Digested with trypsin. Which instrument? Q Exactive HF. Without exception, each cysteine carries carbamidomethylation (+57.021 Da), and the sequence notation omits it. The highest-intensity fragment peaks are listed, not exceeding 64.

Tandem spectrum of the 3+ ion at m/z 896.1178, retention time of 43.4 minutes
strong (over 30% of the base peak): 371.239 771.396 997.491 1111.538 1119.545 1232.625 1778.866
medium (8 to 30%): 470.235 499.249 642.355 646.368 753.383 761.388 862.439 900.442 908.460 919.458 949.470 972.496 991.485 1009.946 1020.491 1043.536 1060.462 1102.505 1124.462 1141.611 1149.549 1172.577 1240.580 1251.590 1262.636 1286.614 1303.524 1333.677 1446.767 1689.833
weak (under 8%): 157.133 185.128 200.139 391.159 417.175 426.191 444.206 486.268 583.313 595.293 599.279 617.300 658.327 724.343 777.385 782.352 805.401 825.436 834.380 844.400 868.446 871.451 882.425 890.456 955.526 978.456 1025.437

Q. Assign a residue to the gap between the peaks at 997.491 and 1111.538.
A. The distance between the peaks is 114.047, which fits the residue mass of asparagine (N), 114.043.

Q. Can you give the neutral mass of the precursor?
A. The calculation (m/z − 1.00728) × 3 returns 2685.332 Da.

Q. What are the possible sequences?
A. AIETGWIHPTINLENPEEGVDPVR (0.99)

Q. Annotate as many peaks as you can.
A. y9 997.491, y16 1778.866, y10 1111.538, y3 371.239, b7 771.396, b15 1689.833, y6 642.355, y8 900.442, b12 1333.677, y11 1240.580, b13 1446.767, b8 908.460, y9²⁺ 499.249, b7-H2O 753.383, b21-H2O²⁺ 1149.549, b17-H2O²⁺ 949.470, a2 157.133, y8-H2O 882.425, b6 658.327, y4 486.268, p-NH3³⁺ 890.456, b2 185.128

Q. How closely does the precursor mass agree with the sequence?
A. Error in ppm: -3.1 (calculated m/z 896.1206).

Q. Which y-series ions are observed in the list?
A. y3, y4, y6, y8, y9, y10, y11 and y16.

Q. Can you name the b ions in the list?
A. b2, b6, b7, b8, b12, b13 and b15.